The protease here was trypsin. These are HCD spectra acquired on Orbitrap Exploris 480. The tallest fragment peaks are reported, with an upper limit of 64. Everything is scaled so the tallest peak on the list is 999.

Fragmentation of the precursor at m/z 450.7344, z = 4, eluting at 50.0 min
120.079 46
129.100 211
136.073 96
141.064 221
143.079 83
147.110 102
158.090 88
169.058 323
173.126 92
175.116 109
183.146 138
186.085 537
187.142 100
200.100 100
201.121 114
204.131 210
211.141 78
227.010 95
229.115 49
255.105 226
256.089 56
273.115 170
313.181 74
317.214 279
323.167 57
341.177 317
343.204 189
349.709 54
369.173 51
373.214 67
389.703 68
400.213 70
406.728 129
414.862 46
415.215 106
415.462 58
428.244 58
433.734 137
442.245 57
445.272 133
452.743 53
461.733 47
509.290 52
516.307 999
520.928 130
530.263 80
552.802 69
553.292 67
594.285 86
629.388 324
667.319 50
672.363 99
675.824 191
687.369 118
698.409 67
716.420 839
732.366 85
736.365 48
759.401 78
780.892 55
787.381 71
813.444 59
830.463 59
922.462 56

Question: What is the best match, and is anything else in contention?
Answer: AAPPLYGAHYNSSKPAR (confidence 0.99)

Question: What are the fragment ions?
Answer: 175.116 is y1 | 343.204 is y3 | 759.401 is y7 | 922.462 is y8 | 461.733 is y8++ | 530.263 is y9++ | 594.285 is y11++ | 675.824 is y12++ | 732.366 is y13++ | 780.892 is y14++ | 520.928 is y14+++ | 143.079 is b2 | 158.090 is y1-NH3 | 136.073 is immonium Y

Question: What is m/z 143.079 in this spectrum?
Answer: That peak, m/z 143.079, is b2: the first 2 residues (AA), charge 1+.

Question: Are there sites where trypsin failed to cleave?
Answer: Zero missed sites.

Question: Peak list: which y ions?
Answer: y1, y3, y7, y8, y9, y11, y12, y13 and y14.